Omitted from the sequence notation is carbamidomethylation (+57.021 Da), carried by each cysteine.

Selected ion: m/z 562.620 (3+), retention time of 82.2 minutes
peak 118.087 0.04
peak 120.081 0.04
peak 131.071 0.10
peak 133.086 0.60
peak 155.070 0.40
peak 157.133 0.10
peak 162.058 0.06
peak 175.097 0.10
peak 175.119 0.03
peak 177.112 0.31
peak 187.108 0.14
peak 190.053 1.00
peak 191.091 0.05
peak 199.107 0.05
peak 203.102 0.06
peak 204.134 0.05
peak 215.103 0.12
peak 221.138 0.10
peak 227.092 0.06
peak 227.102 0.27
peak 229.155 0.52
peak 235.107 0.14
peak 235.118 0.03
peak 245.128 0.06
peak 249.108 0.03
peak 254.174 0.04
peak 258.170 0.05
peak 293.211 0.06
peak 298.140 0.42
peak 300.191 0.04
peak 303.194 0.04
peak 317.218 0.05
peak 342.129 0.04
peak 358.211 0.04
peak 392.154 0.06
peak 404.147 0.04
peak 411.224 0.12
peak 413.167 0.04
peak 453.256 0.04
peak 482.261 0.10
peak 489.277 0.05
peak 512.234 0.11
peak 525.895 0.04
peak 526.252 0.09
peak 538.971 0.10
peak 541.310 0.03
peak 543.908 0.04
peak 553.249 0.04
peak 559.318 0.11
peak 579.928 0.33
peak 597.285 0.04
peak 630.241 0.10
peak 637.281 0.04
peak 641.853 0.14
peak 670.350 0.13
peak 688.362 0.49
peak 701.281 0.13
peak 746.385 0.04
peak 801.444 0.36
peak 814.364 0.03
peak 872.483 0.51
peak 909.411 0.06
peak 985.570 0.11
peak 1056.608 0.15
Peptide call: [Acetyl]-M[Oxidation]VDPEALAIEQNLGK (prob. 0.99)
Modifications: acetylation on the N-terminus and oxidation on M1
Intensity explained: 54%
Backbone bonds with an ion: 10 of 14
Source protein: Microtubule-associated protein 1B (MAP1B, P46821)
Location: 2219-2233
Peak annotations: b1 at 190.05 | y8 at 872.48 | y6 at 688.36 | internal-PEA at 298.14 | y7 at 801.44 | internal-PE at 227.10 | y10 at 1056.61 | y12^2 at 641.85 | y2-NH3 at 187.11 | b6 at 701.28 | y6-H2O at 670.35 | internal-VD at 215.10 | internal-PEAL at 411.22 | y5 at 559.32 | y9 at 985.57 | b5 at 630.24 | internal-PEALA at 482.26 | a1 at 162.06 | y2 at 204.13 | internal-PE-CO at 199.11 | y3 at 317.22 | b3 at 404.15 | internal-DPEA at 413.17 | internal-DPE at 342.13 | b6-CH4SO at 637.28 | y3-NH3 at 300.19 | b7 at 814.36

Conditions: Sample from Homo sapiens. Sample details: strain: A549; material: cells; treatment: TNF-alpha; extract: FLAG-TNF receptor complex pull-down, in-gel digestion; method: SILAC labelling; fraction: 7. These are HCD spectra.